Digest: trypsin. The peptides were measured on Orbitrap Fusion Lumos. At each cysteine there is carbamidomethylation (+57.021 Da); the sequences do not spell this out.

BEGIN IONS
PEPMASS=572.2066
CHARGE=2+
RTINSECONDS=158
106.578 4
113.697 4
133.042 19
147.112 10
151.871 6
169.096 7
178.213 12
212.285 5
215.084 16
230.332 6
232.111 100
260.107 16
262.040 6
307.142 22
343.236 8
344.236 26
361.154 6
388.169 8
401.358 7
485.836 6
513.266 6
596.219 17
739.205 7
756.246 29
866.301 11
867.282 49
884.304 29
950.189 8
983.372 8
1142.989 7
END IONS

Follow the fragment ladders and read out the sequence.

In neutral form, the 2+ precursor at m/z 572.2066 has a mass of 1142.399 Da.

Reading the y ions from the C-terminus, with water plus a proton (19.018) as the start:
y1 147.112: +128.094 = K
y2 307.142: +160.030 = C(+57.02)
y4 596.219: +289.077 = a gap that fits C(+57.02) + E (order open)
y5 756.246: +160.027 = C(+57.02)
y6 884.304: +128.058 = Q
y7 983.372: +99.068 = V
Step from the final y ion to the whole peptide (MH+): 160.03 = C(+57.02)

These singly charged ions give only part of the sequence: CVQC(289.077 Da)CK.

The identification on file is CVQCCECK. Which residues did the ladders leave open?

Gap 289.077 -> C[Carbamidomethyl]E (289.073)
Peptide mass: 1142.398 Da (calculated).

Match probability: 99%
Fragment assignments:
- y1, 147.112
- y2, 307.142
- y4, 596.219
- y5, 756.246
- y6, 884.304
- y7, 983.372
- b2, 260.107
- y6-H2O, 866.301
- y6-NH3, 867.282
- a1, 133.042
- a2, 232.111